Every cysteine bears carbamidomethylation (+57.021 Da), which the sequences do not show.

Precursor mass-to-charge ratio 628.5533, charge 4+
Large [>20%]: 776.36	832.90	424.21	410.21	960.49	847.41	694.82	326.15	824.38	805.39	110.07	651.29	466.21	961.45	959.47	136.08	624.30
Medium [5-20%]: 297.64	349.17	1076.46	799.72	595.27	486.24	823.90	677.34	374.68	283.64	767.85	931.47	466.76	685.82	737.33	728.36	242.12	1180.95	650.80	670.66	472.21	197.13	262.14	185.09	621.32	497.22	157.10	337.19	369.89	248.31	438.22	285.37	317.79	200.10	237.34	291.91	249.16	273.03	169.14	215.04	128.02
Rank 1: PSGSHQGPVIYAQLDHSGGHHSDK
Confidence in the match: 0.99
Elemental formula: C107H159N35O36
Bonds covered: 18 of 23
Taxon: Homo sapiens
Measured neutral mass: 2510.184 Da
Residues the ladder does not order: A12-Q13, D15-H16, G18-H20, D23-K24
What each peak is: imm H 110.07, imm Y 136.08, a2 157.10, internal-PV-CO 169.14, b2 185.09, internal-PV 197.13, internal-AQ 200.10, b3 242.12, y2 262.14, b6++ 297.64, b7++ 326.15, y3 349.17, b8++ 374.68, b9++ 424.21, a5 438.22, b5 466.21, y9-H2O++ 472.21, y4 486.24, y11++ 595.27, p-NH3++++ 624.30, y12-NH3++ 650.80, b7 651.29, y13-H2O++ 685.82, y13++ 694.82, y20+++ 728.36, y7 737.33, y14-NH3++ 767.85, y14++ 776.36, y23+++ 805.39, y15-H2O++ 823.90, y8 824.38, y15++ 832.90, b9 847.41, y18++ 959.47, b10 960.49, y10 1076.46

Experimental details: Origin (species): Homo sapiens. Fragment ions were generated by HCD.